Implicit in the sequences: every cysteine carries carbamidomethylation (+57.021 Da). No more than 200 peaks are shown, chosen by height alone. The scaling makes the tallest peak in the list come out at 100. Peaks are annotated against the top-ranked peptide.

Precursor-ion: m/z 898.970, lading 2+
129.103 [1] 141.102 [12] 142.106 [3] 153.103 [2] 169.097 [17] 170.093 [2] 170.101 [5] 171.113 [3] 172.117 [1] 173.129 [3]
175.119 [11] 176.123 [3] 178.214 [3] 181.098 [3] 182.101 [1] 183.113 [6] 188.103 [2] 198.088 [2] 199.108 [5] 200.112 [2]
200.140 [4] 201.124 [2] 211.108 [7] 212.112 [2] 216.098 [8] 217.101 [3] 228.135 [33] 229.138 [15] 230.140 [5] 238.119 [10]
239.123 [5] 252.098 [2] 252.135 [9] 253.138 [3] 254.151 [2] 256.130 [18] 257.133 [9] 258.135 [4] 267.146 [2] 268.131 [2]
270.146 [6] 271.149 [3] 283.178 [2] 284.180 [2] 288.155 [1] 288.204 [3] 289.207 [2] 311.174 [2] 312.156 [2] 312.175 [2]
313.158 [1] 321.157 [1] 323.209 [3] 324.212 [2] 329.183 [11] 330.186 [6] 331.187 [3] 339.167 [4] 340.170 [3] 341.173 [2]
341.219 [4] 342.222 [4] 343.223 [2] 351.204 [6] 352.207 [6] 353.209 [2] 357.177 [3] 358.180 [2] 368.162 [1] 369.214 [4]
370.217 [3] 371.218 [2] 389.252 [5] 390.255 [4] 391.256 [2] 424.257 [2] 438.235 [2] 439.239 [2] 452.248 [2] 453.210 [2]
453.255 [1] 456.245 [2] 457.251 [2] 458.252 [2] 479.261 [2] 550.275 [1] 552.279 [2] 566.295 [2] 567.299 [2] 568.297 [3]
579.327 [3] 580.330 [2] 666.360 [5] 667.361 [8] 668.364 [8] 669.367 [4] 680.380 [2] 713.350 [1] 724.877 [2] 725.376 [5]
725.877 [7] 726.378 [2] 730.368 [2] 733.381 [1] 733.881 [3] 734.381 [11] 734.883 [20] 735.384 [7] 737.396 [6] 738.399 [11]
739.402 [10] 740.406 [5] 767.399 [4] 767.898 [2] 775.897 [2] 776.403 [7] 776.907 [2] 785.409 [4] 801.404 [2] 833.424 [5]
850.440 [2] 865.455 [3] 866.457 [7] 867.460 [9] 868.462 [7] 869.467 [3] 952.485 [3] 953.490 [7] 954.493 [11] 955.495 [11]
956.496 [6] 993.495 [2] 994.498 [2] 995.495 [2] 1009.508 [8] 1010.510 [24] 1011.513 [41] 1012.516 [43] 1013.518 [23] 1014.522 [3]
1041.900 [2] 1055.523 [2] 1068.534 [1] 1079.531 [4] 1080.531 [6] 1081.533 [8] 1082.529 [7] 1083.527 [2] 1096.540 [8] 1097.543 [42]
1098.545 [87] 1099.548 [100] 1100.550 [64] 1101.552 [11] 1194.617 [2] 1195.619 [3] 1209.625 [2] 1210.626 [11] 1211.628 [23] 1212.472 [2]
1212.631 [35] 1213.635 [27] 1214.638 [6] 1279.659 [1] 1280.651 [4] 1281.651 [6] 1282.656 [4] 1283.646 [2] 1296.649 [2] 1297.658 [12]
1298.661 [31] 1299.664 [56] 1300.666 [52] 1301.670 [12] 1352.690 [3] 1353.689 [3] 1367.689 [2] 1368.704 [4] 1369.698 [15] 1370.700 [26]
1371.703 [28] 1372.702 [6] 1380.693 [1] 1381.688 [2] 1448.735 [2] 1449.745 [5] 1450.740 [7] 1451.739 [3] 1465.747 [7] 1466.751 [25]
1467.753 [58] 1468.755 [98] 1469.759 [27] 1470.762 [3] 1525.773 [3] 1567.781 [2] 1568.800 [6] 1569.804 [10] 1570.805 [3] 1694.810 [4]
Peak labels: no assignments
Peptide: unidentified
Measured neutral mass: 1795.925 Da

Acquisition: Taxonomy: Borreliella burgdorferi. Experimental condition: run type: fraction series; strain: B31-5A4; extract: total proteome, high pH reversed-phase fractionation; fraction: fraction 12.